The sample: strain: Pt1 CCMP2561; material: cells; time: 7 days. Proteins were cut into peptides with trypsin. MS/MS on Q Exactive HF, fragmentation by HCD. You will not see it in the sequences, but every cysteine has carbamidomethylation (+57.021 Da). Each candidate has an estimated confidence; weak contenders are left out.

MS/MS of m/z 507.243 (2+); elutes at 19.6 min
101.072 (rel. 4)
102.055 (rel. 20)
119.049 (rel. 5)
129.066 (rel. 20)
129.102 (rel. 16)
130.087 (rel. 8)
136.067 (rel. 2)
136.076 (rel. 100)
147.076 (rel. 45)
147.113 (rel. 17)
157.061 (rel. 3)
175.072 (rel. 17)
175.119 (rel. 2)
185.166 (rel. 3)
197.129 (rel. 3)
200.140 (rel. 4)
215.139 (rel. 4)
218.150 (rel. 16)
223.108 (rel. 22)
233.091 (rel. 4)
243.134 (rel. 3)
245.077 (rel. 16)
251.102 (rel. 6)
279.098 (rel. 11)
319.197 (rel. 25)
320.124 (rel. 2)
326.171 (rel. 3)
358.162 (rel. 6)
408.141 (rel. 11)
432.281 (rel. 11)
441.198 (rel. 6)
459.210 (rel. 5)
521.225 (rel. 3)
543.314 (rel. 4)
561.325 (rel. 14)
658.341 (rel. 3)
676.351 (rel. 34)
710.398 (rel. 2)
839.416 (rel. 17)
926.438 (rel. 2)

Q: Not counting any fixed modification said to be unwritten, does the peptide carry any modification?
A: Modifications to report: none.

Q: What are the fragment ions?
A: 102.06 Imm-E | 129.10 y1-H2O+ | 130.09 y1-NH3+ | 136.08 Imm-Y | 147.08 a2+ | 147.11 y1+ | 157.06 b2-H2O+ | 175.07 b2+ | 197.13 internal LT-H2O | 200.14 y2-H2O+ | 215.14 internal LT | 218.15 y2+ | 223.11 internal SY-CO | 233.09 internal SY-H2O | 243.13 internal EL | 245.08 internal DE | 251.10 internal SY | 279.10 internal YD | 319.20 y3+ | 320.12 b3-H2O+ | 358.16 internal DEL | 408.14 internal YDE | 432.28 y4+ | 459.21 internal DELT | 521.23 internal YDEL | 543.31 y5-H2O+ | 561.33 y5+ | 658.34 y6-H2O+ | 676.35 y6+ | 839.42 y7+ | 926.44 y8+

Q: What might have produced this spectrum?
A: SSYDELTAK, probability 99%

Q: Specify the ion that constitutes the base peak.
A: The ion Imm-Y accounts for m/z 136.076: the immonium ion of tyrosine.

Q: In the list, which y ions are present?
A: y1, y2, y3, y4, y5, y6, y7 and y8.